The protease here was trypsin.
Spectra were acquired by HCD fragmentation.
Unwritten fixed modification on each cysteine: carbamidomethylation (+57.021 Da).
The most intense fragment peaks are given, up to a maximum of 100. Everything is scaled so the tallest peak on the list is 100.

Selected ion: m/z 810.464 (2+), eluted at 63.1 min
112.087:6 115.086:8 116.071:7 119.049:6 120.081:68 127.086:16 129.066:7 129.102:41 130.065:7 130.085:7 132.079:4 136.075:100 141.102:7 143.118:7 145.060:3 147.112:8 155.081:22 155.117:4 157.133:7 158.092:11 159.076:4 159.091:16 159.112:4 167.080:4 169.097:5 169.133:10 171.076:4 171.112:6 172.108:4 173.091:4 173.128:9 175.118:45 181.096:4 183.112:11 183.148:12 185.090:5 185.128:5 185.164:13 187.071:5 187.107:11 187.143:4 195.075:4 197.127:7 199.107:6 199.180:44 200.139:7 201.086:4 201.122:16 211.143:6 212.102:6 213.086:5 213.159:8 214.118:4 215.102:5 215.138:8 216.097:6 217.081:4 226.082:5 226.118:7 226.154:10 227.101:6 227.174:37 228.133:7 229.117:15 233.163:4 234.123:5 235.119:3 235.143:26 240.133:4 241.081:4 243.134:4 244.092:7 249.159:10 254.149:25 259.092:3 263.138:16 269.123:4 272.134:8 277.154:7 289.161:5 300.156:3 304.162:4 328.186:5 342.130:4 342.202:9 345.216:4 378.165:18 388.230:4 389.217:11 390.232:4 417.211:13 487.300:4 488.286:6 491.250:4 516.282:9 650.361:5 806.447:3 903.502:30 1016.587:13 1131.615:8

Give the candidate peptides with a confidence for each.
ILYVDLPGVYVVNR
Conf.: 0.99
Other candidates: none

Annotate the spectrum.
y_1 175.118 | y_2 289.161 | y_3 388.230 | y_4 487.300 | y_5 650.361 | y_7 806.447 | y_8 903.502 | y_9 1016.587 | y_10 1131.615 | b_2 227.174 | y_1-NH3 158.092 | y_2-NH3 272.134 | a_2 199.180 | int. PGV 254.149 | int. VDL 328.186 | int. YVD 378.165 | int. PGVY 417.211 | int. LYVD 491.250 | int. PGVYV 516.282 | imm R-NH3 112.087 | imm Y 136.075

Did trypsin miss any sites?
Zero missed sites.

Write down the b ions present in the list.
b2.

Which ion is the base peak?
m/z 136.075, ion imm Y, the immonium ion of tyrosine.